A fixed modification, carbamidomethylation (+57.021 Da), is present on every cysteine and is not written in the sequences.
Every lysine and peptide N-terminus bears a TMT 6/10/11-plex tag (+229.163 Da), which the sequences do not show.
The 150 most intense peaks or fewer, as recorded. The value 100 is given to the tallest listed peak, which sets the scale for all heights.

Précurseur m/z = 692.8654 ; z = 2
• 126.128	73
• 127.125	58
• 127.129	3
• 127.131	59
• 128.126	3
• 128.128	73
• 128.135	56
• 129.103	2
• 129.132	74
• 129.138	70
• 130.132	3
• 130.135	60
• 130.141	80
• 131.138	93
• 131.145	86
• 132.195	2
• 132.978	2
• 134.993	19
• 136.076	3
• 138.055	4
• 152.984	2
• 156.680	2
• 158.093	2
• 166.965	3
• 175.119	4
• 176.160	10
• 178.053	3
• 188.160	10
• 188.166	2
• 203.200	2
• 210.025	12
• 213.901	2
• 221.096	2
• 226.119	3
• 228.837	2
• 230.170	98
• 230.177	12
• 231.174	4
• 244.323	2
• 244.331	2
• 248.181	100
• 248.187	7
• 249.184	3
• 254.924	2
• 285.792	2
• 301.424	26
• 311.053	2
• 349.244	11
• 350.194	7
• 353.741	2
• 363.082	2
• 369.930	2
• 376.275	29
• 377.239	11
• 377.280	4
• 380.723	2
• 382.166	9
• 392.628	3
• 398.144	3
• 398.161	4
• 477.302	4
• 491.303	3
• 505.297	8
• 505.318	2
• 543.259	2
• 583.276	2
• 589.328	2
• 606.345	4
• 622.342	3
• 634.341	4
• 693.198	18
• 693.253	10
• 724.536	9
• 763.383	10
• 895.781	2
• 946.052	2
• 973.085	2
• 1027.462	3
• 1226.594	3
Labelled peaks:
376.28,y1
491.30,y2
622.34,y3
377.24,b1
505.30,b2
634.34,b3
763.38,b4
349.24,a1
477.30,a2
606.35,a3
230.17,tag ion
126.13,reporter
127.13,reporter
127.13,reporter
127.13,reporter
128.13,reporter
128.13,reporter
128.14,reporter
129.13,reporter
129.14,reporter
130.13,reporter
130.14,reporter
130.14,reporter
131.14,reporter
131.15,reporter
231.17,tag ion iso1
377.28,y1 iso1
Peptide candidates:
- FQEEMDK - firm
Molecular formula: C55[13C]8H99N11[15N]2O19S; Monoisotopic mass: 1383.7110 Da; Mass error: +3.8 ppm; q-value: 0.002; Taxon: Mus musculus; Measured neutral mass: 1383.716 Da; Stretches of unproven order: none

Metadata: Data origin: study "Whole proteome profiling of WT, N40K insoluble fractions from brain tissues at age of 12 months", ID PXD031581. Species sampled: Mus musculus. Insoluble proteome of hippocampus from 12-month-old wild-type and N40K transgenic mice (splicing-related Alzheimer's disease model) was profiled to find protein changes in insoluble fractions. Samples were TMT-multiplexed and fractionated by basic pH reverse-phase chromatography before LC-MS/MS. Sample conditions: run type: fraction series; material: hippocampus; time: 12 months of age; extract: RIPA-insoluble fraction (8 M urea, 2% SDS); tmt mix: wild type and N40K transgenic; fraction: 34. Digestion was done with trypsin. Mass spectrometer Q Exactive HF, fragmentation HCD.